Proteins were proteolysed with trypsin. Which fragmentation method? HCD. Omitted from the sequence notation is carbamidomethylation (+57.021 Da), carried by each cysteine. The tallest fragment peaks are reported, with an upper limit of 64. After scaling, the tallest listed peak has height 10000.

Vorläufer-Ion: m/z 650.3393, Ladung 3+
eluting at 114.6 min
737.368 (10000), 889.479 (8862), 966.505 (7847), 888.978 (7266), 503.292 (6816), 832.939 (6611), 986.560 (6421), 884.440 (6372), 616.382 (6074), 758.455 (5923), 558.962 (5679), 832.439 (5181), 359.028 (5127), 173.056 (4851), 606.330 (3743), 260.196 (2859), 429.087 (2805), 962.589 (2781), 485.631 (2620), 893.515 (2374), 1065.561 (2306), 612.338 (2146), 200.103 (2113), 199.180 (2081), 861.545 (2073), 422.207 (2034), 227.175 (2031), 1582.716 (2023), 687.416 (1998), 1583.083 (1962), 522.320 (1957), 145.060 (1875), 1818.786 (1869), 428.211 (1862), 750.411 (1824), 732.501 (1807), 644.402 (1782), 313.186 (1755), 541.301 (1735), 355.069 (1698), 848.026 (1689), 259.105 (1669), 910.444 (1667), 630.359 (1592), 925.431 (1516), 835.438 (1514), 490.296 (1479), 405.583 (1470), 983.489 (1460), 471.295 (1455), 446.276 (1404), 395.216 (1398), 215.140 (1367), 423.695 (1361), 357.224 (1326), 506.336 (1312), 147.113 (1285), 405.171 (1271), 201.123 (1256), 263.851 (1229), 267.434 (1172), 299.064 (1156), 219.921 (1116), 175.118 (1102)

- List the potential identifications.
  (+43.01)-ELNARPLEVFMCSVLK (high, 99%)

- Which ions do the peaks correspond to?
  y6 at 737.368, y15 2+ 13C at 889.479, b8 at 966.505, y15 2+ at 888.978, y14 2+ 13C at 832.939, y7 at 884.440, y14 2+ at 832.439, b1 at 173.056, y5 at 606.330, y2 at 260.196, b9 at 1065.561, a1 at 145.060, y8 at 983.489, y4-NH3 2+ at 215.140, y1 at 147.113